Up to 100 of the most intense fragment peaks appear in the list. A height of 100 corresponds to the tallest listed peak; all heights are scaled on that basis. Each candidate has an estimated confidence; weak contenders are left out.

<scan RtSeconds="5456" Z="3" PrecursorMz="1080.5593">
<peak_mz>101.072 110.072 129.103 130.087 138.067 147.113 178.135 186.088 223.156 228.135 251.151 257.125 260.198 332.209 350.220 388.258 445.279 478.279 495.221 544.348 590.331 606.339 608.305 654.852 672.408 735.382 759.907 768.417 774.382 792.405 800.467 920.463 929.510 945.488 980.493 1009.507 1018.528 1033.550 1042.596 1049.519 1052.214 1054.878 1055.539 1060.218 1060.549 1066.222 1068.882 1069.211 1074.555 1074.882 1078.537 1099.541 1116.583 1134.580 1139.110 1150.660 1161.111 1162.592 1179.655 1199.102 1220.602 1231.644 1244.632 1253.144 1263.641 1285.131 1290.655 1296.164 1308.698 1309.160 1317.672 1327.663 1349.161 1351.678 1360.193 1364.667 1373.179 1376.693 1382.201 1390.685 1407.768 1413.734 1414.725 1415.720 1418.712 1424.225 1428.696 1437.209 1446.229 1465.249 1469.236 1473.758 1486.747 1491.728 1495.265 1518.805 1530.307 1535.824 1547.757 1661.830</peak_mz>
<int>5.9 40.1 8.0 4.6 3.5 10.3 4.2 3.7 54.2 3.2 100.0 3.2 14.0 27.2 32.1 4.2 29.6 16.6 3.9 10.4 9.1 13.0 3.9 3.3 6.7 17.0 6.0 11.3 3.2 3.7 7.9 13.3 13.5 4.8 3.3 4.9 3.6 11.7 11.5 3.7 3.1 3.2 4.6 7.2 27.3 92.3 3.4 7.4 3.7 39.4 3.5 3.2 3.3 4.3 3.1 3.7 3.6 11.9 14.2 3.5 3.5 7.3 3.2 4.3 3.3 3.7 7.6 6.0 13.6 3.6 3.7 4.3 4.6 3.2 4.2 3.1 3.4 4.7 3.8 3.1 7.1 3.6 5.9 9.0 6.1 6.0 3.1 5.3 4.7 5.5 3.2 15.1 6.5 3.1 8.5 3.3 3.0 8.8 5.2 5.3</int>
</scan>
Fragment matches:
147.113	y1
260.198	y2
388.258	y3
445.279	y4
544.348	y5
672.408	y6
800.467	y7
929.510	y8
1042.596	y9
1179.655	y10
590.331	y10^2
1308.698	y11
654.852	y11^2
1407.768	y12
1535.824	y13
768.417	y13^2
1253.144	y21^2
1317.672	y22^2
1495.265	y25^2
251.151	b2
350.220	b3
478.279	b4
606.339	b5
735.382	b6
792.405	b7
920.463	b8
1033.550	b9
1162.592	b10
1290.655	b11
1418.712	b12
1547.757	b13
774.382	b13^2
1099.541	b18^2
1220.602	b20^2
129.103	y1-H2O
130.087	y1-NH3
1518.805	y13-NH3
759.907	y13-NH3^2
1244.632	y21-NH3^2
1309.160	y22-NH3^2
1373.179	y23-NH3^2
1437.209	y24-NH3^2
1486.747	y25-NH3^2
332.209	b3-H2O
223.156	a2
1074.555	prec-H2O^3
1074.882	prec-NH3^3
186.088	int(GQ)
228.135	int(VQ)
257.125	int(QQ)
101.072	immonium Q
110.072	immonium H
Sequence: HLVQQEGQLEQQER(cit)QVEHLEQQVGQLK
Reliability: 80%
Could also be: HLVQQEGQLEQQERQ(deam)VEHLEQQVGQLK (prob. 10%)
Source protein: Involucrin (IVL, P07476)
Species: Homo sapiens
Measured neutral mass: 3238.656 Da

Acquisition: This one is from Homo sapiens. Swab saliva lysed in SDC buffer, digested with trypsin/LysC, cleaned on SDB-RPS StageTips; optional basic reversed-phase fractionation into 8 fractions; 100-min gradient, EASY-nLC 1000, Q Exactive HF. The sample: material: saliva; clinical group: healthy; fraction: 4. The proteins were cleaved with trypsin. Dissociation method: HCD.